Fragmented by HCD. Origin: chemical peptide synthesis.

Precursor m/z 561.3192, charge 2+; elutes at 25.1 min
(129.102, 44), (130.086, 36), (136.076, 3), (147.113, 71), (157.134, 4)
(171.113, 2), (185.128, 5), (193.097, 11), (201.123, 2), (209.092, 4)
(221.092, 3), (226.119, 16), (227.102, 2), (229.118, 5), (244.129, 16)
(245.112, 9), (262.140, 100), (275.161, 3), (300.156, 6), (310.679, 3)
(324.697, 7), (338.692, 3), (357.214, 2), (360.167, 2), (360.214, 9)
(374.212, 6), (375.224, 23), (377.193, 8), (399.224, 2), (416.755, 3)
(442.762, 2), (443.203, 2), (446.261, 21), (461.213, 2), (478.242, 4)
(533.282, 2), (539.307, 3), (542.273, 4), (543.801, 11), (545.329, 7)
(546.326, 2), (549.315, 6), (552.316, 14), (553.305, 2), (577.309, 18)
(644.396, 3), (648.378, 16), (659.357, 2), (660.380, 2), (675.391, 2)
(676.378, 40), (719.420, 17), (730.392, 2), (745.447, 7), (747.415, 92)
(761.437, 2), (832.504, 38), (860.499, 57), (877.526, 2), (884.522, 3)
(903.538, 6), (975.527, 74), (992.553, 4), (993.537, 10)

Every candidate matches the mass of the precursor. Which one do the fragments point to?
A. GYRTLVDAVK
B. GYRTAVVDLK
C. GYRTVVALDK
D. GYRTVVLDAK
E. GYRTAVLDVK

C.

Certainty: 99%
Peak annotations: [(262.14, "y2"), (747.42, "b7"), (975.53, "b9"), (147.11, "y1"), (860.50, "b8"), (129.10, "y1-H2O"), (676.38, "b6"), (832.50, "a8"), (130.09, "y1-NH3"), (375.22, "y3"), (446.26, "y4"), (577.31, "b5"), (719.42, "a7"), (244.13, "y2-H2O"), (552.32, "precursor-H2O++"), (193.10, "a2"), (245.11, "y2-NH3"), (377.19, "b3"), (745.45, "y7"), (545.33, "y5"), (374.21, "b7++"), (300.16, "internal ALD"), (549.32, "a5"), (185.13, "internal AL"), (229.12, "internal LD"), (157.13, "internal AL-CO"), (478.24, "b4"), (884.52, "y8-NH3"), (338.69, "b6++"), (221.09, "b2"), (644.40, "y6"), (136.08, "immonium Y"), (730.39, "b7-NH3"), (461.21, "b4-NH3"), (201.12, "internal TV"), (171.11, "internal VA"), (360.17, "b3-NH3"), (659.36, "b6-NH3"), (357.21, "y3-H2O"), (399.22, "internal VALD"), (442.76, "y8-NH3++")]